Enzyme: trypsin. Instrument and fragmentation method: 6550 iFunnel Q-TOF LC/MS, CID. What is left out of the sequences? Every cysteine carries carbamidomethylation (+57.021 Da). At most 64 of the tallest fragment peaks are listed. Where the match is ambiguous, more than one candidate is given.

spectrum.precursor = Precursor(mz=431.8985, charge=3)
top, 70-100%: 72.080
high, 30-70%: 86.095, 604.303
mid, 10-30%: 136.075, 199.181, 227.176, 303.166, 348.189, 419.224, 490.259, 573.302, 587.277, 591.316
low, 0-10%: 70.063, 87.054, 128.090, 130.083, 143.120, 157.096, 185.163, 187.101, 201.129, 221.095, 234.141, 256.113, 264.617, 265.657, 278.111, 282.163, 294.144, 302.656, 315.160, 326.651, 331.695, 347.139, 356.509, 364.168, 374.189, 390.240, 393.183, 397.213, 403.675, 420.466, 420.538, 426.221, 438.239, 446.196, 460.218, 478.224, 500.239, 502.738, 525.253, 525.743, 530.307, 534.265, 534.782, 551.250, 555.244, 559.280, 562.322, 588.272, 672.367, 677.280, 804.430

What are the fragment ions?
234.141 y2 +SK; 348.189 y3 +N; 419.224 y4 +A; 490.259 y5 +A; 604.303 y6 +N; 302.656 y6²⁺; 534.265 y11²⁺; 356.509 y11³⁺; 227.176 b2 +II; 390.240 b3 +Y; 591.316 b6 +GGS; 804.430 b8 +VN; 587.277 y6-NH3; 294.144 y6-NH3²⁺; 525.253 y11-H2O²⁺; 525.743 y11-NH3²⁺; 573.302 b6-H2O; 672.367 b7-H2O; 199.181 a2; 426.221 prec-NH3³⁺; 221.095 internal YG; 72.080 V immonium; 86.095 L/I immonium; 136.075 Y immonium

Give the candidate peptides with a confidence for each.
IIYGGSVNAANSK
How sure: 99%